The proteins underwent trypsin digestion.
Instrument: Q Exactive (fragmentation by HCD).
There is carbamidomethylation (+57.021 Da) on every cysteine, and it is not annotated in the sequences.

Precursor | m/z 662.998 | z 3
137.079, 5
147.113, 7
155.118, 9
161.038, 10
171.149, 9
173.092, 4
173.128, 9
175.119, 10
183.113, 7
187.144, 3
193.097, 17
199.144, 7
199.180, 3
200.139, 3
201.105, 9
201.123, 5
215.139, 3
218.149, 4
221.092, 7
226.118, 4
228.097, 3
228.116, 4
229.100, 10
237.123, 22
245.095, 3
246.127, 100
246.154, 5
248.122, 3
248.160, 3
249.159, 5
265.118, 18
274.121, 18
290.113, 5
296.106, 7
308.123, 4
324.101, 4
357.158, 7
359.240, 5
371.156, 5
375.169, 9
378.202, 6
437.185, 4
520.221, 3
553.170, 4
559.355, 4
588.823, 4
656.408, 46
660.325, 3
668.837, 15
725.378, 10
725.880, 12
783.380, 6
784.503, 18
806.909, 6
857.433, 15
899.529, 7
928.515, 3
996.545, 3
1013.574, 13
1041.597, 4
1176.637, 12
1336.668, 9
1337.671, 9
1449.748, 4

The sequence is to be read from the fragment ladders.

The precursor sits at m/z 662.998 with charge 3+, so the neutral mass is 1985.972 Da.

Stepping through the y ions from the C-terminus, beginning from water plus a proton (19.018):
y1 175.119: +156.101 = R
y2 246.154: +71.035 = A
y3 359.240: +113.086 = L/I
y5 559.355: +200.115 = a gap that may be L/I + S, or T + V (this step gives no order)
y6 656.408: +97.053 = P
y7 784.503: +128.095 = K
y8 899.529: +115.026 = D
y9 1013.574: +114.045 = N
y10 1176.637: +163.063 = Y
y11 1336.668: +160.031 = C(+57.02)
y12 1449.748: +113.080 = L/I
Between the last y ion and the whole peptide (MH+): 537.23 = unidentified residues

Take a proton (1.007) as the start and read the b series from the N-terminus:
b2 274.121: +273.114 = a gap that may be C(+57.02) + L/I, or S + W (this step gives no order)
b3 375.169: +101.048 = T

The complement of y 1449.748 lies 163.07 from b 375.169: Y

Sequence with mass gaps: [273.114 Da]TYLCYNDKP[200.115 Da]LAR. L stands for leucine or isoleucine, which have the same mass.

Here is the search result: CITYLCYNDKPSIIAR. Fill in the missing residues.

273.114 = C[Carbamidomethyl]I (calculated 273.115)
200.115 = SI (calculated 200.116)
Peptide mass: 1985.970 Da (calculated).

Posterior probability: 0.99
Ion assignments: 246.127 -> a2; 656.408 -> y6; 237.123 -> int. TY-CO; 265.118 -> int. TY; 274.121 -> b2; 784.503 -> y7; 857.433 -> y14^2+; 668.837 -> y11^2+; 1013.574 -> y9; 725.880 -> y12^2+ isotope; 1176.637 -> y10; 725.378 -> y12^2+; 175.119 -> y1; 1337.671 -> y11 isotope; 1336.668 -> y11; 375.169 -> b3; 173.128 -> int. SI-CO; 357.158 -> b3-H2O; 183.113 -> int. SI-H2O; 296.106 -> int. CY-CO; 899.529 -> y8; 806.909 -> y13^2+; 378.202 -> int. ITY; 201.123 -> int. SI; 246.154 -> y2; 359.240 -> y3; 437.185 -> int. YLC; 588.823 -> y10^2+; 553.170 -> int. CYND; 1449.748 -> y12; 324.101 -> int. CY; 559.355 -> y5; 215.139 -> int. IT; 996.545 -> y9-NH3; 660.325 -> y11-NH3^2+; 187.144 -> int. IT-CO; 520.221 -> b4-H2O